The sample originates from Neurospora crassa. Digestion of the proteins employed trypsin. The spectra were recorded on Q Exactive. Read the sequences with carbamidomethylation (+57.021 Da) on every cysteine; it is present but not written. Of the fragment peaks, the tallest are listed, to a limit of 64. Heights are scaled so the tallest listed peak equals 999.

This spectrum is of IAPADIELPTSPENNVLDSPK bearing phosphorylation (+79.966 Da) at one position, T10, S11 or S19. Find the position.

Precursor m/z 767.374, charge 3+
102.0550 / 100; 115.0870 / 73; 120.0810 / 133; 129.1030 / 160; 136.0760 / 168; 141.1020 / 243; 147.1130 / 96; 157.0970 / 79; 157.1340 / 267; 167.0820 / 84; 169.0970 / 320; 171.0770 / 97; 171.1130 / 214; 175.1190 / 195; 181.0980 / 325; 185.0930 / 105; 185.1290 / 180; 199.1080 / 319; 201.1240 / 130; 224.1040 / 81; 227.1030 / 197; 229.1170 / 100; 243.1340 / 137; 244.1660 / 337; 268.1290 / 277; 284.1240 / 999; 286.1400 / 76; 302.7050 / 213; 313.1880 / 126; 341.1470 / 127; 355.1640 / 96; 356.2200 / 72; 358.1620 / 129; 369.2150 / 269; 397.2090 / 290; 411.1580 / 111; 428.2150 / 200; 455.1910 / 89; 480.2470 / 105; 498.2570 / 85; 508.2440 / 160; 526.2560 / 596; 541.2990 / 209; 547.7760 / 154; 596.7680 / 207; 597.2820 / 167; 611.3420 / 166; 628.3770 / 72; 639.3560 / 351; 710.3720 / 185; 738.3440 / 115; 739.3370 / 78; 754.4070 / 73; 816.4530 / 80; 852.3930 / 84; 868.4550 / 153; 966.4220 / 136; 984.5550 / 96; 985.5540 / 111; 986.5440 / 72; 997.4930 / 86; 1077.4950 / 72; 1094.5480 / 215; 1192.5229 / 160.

The residue carrying it is S19: IAPADIELPTSPENNVLDS(+79.97)PK. y_10²⁺ at 596.7680, y_8 at 966.4220 and y_10 at 1192.5229 can be explained by S19 but not by S11. S19, not T10, is consistent with y_10²⁺ at 596.7680, y_8 at 966.4220 and y_10 at 1192.5229.

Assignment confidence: very high
Marked peaks: 102.0550 -> imm. E, 129.1030 -> y_1-H2O, 147.1130 -> y_1, 157.0970 -> y_3-H3PO4²⁺, 157.1340 -> a_2, 185.1290 -> b_2, 244.1660 -> y_2, 268.1290 -> int. PTS-H2O, 284.1240 -> int. PAD, 286.1400 -> int. PTS, 313.1880 -> y_3-H3PO4, 341.1470 -> int. PEN, 355.1640 -> int. APAD, 356.2200 -> int. IEL, 358.1620 -> int. DIE, 397.2090 -> int. PADI, 411.1580 -> y_3, 428.2150 -> y_4-H3PO4, 455.1910 -> int. PENN, 541.2990 -> y_5-H3PO4, 547.7760 -> y_10-H3PO4²⁺, 596.7680 -> y_10²⁺, 710.3720 -> b_7, 738.3440 -> y_6, 739.3370 -> y_13²⁺, 754.4070 -> y_7-H3PO4, 852.3930 -> y_7, 868.4550 -> y_8-H3PO4, 966.4220 -> y_8, 997.4930 -> y_9-H3PO4, 1094.5480 -> y_10-H3PO4, 1192.5229 -> y_10